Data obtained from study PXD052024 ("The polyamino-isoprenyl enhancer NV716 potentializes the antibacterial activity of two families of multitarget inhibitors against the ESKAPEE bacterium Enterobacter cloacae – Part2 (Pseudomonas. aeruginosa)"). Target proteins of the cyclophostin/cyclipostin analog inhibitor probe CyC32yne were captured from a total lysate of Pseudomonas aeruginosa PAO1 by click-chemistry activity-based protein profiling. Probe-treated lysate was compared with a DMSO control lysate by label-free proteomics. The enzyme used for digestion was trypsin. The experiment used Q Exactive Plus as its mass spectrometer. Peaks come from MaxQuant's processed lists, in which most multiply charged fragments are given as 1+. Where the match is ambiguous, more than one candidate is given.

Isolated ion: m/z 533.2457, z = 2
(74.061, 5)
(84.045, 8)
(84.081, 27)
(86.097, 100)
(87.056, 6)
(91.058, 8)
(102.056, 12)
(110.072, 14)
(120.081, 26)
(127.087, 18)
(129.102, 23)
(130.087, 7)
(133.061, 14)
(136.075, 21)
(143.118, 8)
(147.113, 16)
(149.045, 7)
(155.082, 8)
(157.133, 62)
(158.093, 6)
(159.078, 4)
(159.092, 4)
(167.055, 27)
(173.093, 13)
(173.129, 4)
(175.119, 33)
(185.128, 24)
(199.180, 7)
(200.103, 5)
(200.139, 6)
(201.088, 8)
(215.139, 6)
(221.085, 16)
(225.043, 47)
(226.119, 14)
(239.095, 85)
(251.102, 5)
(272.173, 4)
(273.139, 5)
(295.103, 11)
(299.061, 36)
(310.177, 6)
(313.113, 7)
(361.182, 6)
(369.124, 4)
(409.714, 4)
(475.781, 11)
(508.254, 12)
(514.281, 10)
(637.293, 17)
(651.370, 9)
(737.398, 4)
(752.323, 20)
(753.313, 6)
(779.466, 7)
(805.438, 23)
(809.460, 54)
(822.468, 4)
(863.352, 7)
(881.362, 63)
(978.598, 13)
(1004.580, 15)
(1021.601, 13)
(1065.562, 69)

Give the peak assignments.
175.12 [y1+], 361.18 [y3+], 508.25 [y4+], 637.29 [y5+], 752.32 [y6+], 881.36 [y7+], 185.13 [b2+], 158.09 [y1-NH3+], 863.35 [y7-H2O+], 157.13 [a2+], 84.05 [imm(E-H2O)], 86.10 [imm(L/I)], 102.06 [imm(E)], 120.08 [imm(F)]

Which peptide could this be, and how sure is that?
ALEDEFGER
Estimated confidence: near certain
Could also be: none

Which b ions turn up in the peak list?
b2.